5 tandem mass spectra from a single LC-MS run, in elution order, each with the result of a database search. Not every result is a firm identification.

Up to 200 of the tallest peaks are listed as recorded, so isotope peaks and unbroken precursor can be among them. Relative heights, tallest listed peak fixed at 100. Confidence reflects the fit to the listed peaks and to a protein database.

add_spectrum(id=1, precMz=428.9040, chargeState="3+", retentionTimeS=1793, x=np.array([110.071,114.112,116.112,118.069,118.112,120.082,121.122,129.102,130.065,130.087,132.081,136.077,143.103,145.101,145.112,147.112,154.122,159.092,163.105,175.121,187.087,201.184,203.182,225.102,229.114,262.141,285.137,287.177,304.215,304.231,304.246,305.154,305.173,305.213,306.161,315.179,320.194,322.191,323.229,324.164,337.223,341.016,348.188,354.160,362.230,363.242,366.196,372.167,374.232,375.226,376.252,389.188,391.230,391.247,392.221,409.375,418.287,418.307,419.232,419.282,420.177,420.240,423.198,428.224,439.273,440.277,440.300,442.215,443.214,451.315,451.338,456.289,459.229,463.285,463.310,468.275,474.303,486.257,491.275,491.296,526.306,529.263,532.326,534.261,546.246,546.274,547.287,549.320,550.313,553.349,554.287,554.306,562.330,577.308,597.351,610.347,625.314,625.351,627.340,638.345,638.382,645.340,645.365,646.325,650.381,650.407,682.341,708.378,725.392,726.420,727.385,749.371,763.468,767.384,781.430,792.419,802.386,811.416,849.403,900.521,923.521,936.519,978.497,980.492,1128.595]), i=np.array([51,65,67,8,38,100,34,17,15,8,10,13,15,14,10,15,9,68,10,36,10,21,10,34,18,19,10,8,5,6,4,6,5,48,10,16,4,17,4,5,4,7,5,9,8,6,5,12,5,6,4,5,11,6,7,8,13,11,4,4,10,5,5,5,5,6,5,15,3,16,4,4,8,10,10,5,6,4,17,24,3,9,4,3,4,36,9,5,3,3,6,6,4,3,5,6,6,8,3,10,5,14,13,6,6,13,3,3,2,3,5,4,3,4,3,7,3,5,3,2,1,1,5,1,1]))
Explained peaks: no ion series assigned
Shortlist: no confident match

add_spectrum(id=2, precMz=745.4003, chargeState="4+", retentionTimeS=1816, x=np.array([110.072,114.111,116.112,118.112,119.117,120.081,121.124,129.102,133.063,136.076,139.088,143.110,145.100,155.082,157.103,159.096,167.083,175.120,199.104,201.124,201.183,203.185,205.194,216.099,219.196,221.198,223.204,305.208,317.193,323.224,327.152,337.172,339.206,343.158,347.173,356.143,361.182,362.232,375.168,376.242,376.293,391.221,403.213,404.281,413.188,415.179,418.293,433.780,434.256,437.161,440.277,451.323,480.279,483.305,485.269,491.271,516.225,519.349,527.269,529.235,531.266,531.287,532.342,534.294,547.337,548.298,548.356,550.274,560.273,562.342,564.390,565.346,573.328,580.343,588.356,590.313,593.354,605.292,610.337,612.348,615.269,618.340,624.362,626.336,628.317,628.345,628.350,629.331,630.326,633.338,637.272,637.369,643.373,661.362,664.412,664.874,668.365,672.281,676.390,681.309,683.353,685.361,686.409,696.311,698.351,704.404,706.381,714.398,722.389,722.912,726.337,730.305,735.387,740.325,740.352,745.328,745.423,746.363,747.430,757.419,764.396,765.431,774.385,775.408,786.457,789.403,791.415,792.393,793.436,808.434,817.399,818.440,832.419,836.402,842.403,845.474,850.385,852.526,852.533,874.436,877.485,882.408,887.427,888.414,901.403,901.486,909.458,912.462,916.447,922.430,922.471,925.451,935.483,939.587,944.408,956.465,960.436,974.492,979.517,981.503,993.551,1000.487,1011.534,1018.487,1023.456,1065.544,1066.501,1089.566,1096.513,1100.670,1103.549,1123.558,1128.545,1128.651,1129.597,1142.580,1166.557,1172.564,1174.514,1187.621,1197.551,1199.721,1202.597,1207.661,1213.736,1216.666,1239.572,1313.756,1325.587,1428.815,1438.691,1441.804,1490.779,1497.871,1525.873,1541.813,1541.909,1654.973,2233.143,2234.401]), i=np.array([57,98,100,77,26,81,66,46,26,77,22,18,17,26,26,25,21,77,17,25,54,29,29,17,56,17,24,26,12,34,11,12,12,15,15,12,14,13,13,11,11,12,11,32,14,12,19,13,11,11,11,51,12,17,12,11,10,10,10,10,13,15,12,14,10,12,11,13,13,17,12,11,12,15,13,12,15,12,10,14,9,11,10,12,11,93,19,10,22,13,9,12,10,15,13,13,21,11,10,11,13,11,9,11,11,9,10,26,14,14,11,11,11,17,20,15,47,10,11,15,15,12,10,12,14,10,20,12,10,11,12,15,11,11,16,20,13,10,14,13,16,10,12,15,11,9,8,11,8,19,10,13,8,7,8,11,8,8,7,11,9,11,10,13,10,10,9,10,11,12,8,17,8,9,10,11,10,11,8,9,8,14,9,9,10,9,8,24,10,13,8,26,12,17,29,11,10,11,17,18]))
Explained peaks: no ion series assigned
Shortlist: unassigned

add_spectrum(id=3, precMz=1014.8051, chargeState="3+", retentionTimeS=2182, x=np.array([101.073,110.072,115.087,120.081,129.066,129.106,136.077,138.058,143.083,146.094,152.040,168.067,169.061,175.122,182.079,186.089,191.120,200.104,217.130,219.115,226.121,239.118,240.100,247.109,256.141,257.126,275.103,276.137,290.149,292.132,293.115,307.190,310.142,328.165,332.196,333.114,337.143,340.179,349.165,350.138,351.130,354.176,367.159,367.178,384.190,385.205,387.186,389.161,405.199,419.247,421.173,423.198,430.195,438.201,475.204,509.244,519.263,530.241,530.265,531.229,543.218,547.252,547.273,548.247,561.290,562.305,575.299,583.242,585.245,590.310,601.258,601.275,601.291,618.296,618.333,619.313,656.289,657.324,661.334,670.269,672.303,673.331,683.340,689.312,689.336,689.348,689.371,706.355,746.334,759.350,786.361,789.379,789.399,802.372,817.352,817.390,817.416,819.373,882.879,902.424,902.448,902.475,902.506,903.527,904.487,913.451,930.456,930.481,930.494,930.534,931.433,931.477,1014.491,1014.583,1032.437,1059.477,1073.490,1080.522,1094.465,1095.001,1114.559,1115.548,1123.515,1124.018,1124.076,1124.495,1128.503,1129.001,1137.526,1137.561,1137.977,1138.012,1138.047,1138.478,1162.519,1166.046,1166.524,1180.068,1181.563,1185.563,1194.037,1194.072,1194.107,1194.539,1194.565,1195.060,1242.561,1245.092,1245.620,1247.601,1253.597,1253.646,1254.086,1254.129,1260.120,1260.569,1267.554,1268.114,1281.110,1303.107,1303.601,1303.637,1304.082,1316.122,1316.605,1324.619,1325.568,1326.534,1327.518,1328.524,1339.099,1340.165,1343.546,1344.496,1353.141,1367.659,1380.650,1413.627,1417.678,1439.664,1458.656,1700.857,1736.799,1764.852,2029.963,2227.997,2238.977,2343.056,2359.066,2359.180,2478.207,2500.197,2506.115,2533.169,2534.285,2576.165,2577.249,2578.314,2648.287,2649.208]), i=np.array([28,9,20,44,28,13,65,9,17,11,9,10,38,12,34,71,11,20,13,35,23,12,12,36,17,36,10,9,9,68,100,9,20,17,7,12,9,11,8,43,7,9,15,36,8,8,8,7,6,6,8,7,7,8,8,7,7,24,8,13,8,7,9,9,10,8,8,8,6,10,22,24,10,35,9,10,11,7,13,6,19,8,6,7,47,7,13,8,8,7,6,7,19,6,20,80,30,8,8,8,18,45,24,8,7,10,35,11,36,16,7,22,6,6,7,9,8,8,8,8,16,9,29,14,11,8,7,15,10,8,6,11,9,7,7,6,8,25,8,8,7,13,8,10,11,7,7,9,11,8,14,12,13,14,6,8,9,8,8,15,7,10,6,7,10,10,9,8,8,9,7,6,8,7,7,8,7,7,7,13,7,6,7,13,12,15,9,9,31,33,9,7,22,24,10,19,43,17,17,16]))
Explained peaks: no ion series assigned
Shortlist: no peptide assigned

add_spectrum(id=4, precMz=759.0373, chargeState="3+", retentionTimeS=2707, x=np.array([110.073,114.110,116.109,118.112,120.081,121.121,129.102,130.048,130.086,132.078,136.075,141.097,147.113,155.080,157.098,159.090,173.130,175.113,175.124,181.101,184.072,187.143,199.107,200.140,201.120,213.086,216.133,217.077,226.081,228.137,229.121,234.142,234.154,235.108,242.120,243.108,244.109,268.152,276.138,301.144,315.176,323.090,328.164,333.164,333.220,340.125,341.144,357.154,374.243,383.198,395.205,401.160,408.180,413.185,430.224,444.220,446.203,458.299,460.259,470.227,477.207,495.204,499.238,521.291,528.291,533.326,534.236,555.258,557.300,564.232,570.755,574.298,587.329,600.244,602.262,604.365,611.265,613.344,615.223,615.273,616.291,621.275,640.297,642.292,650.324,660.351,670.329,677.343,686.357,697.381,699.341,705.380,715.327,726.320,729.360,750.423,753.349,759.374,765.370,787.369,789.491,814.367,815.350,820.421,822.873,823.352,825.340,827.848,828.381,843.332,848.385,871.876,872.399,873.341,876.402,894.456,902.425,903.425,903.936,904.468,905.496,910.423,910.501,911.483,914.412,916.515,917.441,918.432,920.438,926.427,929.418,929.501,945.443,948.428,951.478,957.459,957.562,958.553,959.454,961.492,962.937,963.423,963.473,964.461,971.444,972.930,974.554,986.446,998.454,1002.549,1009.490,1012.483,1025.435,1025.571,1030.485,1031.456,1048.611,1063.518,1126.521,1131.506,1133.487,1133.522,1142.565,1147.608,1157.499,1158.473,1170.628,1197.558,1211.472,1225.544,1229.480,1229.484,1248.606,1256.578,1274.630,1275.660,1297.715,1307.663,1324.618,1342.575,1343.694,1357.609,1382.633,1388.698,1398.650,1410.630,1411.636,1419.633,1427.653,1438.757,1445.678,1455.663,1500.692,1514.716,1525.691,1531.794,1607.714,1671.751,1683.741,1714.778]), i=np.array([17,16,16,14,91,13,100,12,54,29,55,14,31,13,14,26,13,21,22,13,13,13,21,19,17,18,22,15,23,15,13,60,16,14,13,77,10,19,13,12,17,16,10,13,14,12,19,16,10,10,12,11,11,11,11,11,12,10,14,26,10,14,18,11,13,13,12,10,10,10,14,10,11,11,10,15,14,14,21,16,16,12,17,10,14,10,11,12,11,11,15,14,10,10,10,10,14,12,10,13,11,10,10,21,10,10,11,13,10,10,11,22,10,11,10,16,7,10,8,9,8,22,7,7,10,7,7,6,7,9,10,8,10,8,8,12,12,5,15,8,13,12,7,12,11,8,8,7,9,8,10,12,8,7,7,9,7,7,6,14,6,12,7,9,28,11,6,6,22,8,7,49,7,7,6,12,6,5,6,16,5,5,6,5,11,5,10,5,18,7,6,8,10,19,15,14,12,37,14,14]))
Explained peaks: no ion series assigned
Shortlist: no confident match

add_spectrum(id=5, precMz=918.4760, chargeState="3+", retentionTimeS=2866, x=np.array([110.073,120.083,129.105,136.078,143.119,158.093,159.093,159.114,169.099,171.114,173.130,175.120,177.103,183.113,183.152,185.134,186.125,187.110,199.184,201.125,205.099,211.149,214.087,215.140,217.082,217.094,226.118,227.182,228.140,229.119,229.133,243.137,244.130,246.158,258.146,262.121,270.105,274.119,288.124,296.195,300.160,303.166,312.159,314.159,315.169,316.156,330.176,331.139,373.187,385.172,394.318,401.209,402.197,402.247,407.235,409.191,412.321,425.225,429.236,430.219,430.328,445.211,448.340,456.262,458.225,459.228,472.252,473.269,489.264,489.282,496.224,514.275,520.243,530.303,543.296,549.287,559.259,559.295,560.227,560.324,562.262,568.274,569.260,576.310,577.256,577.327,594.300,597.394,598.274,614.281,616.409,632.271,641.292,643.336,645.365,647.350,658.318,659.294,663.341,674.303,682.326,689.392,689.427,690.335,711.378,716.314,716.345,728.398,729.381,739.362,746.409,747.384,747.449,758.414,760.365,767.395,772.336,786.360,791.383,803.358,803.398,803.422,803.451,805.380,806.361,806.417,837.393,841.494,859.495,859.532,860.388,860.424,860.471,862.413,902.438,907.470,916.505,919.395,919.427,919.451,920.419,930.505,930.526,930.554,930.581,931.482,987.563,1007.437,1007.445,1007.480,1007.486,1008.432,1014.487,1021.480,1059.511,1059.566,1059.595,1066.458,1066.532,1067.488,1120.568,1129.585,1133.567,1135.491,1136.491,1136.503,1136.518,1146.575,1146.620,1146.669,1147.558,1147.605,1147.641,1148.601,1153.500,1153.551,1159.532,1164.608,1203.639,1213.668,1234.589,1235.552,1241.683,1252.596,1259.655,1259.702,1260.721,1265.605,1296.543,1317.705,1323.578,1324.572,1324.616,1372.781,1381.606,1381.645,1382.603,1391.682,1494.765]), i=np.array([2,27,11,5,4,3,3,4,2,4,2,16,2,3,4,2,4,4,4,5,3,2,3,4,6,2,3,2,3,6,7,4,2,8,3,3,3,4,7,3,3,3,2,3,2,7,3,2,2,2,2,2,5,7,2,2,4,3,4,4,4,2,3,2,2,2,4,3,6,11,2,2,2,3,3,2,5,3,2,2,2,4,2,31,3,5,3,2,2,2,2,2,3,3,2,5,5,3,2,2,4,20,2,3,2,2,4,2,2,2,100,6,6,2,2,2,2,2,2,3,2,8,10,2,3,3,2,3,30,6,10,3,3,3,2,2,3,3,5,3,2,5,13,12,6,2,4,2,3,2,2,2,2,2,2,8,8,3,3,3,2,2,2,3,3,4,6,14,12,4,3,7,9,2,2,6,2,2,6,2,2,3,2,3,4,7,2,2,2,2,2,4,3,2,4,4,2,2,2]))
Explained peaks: no ion series assigned
Shortlist: none found

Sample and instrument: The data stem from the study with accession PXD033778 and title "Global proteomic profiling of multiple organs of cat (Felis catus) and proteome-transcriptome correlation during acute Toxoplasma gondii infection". The specimen is from Felis catus. Recorded for this sample: time: 7 days post-infection. Proteolysis: trypsin. The mass spectrometer was TripleTOF 5600.